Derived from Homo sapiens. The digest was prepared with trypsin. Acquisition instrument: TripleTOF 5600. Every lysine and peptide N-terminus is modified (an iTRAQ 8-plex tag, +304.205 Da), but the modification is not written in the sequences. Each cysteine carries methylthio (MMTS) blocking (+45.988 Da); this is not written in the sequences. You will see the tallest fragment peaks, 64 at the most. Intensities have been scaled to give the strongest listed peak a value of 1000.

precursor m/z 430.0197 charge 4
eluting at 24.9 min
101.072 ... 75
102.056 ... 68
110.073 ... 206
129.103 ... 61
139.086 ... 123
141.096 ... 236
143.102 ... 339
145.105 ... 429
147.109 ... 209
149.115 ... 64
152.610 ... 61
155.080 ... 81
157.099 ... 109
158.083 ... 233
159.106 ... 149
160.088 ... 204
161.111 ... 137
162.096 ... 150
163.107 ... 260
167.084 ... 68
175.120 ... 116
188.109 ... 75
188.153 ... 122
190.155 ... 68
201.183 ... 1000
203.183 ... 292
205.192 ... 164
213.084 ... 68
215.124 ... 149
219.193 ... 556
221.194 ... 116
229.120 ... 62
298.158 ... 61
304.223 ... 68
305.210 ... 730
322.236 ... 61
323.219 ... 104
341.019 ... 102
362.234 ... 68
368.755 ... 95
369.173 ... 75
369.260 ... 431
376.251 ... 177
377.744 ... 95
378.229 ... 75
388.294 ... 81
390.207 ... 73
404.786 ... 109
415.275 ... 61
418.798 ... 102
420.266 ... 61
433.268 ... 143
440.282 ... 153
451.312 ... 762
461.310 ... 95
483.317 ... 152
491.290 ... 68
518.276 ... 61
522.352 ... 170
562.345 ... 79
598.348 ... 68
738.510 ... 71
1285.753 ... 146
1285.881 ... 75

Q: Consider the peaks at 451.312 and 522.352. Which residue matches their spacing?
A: Between the peaks lies a gap of 71.040, matching alanine (A), for which the residue mass is 71.037.

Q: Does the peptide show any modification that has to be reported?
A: Nope.

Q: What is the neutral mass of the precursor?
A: Subtract 1.00728 from the m/z and multiply the result by 4: 1716.050 Da.

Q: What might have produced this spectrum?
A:
1. KVETEAK 0.95

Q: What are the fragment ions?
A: y1 451.312 | y2 522.352 | b1^2 369.260 | b2^2 418.798 | b3^2 483.317 | imm(E) 102.056 | cleaved tag 305.210

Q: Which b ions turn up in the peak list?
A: b1, b2 and b3.

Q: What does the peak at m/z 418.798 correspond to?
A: m/z 418.798 corresponds to b2^2, i.e. the first 2 residues (KV), charge 2+.